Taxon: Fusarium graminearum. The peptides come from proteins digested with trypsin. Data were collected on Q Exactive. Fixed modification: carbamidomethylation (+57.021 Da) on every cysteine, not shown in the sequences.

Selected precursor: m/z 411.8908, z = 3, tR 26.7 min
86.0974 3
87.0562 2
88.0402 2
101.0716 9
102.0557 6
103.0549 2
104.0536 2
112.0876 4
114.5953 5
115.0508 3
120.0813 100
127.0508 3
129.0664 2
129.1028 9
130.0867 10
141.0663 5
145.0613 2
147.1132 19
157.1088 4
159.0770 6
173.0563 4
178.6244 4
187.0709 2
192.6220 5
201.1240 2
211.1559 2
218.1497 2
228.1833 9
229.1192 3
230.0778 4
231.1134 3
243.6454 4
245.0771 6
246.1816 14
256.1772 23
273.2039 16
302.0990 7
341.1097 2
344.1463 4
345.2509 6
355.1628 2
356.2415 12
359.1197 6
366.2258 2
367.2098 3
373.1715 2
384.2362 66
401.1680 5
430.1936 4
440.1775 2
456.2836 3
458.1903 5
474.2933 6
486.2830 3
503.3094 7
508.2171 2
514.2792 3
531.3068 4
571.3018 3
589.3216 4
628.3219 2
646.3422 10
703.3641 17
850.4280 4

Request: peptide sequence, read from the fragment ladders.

Precursor: m/z 411.8908; charge: 3+; neutral mass: 1232.651 Da.

y series, read from the C-terminus, starting from water plus a proton (19.018):
y1 147.1132: +128.0954 = K
y2 246.1816: +99.0684 = V
y3 345.2509: +99.0693 = V
y4 474.2933: +129.0424 = E
y5 589.3216: +115.0283 = D
y6 646.3422: +57.0206 = G
y7 703.3641: +57.0219 = G
y8 850.4280: +147.0639 = F
MH+ - last y ion: 383.23 = unidentified residues

Here is the b series, read from the N-terminus and starting from a proton (1.007):
b2 256.1772: +255.1699 = a gap, perhaps R + V
b3 384.2362: +128.0590 = Q
b4 531.3068: +147.0706 = F

What the steps support is [gap 255.1699]QFGGDEVVK; they leave the rest open.

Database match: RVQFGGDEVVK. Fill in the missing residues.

RV weighs 255.170, for the gap of 255.1699.
Calculated mass 1232.651 Da; observed 1232.651 Da.

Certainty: 0.99
Peak identities: 87.0562: internal-GG-CO, 88.0402: imm(D), 101.0716: imm(Q), 102.0557: imm(E), 112.0876: imm(R-NH3), 115.0508: internal-GG, 120.0813: imm(F), 129.1028: y1-H2O, 130.0867: y1-NH3, 145.0613: internal-GD-CO, 147.1132: y1, 173.0563: internal-GD, 192.6220: b3²⁺, 201.1240: internal-EV-CO, 228.1833: a2, 229.1192: internal-EV, 230.0778: internal-GGD, 245.0771: internal-DE, 246.1816: y2, 256.1772: b2, 302.0990: internal-GDE, 344.1463: internal-DEV, 345.2509: y3, 356.2415: a3, 359.1197: internal-GGDE, 366.2258: b3-H2O, 367.2098: b3-NH3, 384.2362: b3, 401.1680: internal-GDEV, 456.2836: y4-H2O, 474.2933: y4, 503.3094: a4, 514.2792: b4-NH3, 531.3068: b4, 571.3018: b5-NH3, 589.3216: y5, 628.3219: b6-NH3, 646.3422: y6, 703.3641: y7, 850.4280: y8